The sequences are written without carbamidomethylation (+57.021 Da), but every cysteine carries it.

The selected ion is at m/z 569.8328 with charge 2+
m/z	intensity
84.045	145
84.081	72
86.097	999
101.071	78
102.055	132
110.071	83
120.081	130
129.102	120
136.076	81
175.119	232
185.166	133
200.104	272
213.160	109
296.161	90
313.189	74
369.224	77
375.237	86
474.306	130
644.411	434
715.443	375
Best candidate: [-17.0265]-QLAQAGLVLSR
Match confidence: 0.75
Runners-up: [-17.0265]-QLAQAGLVISR (confidence 0.25)
The I/L forms fit the peaks equally well.
Measured neutral mass: 1137.651 Da
Peak labels for the leading candidate: 84.045: a_1+, 86.097: imm. L/I, 101.071: imm. Q, 175.119: y_1+, 185.166: LV-CO internal, 200.104: AQ internal, 213.160: LV internal, 296.161: b_3+, 313.189: LAQ internal, 375.237: y_3+, 474.306: y_4+, 644.411: y_6+, 715.443: y_7+

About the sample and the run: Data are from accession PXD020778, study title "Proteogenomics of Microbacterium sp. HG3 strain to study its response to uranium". Organism: Microbacterium sp. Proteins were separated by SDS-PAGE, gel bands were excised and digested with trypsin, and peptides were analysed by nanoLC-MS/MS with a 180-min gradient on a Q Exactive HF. Conditions of this sample: strain: HG3. Proteins were digested with trypsin. Instrument of acquisition: Q Exactive HF.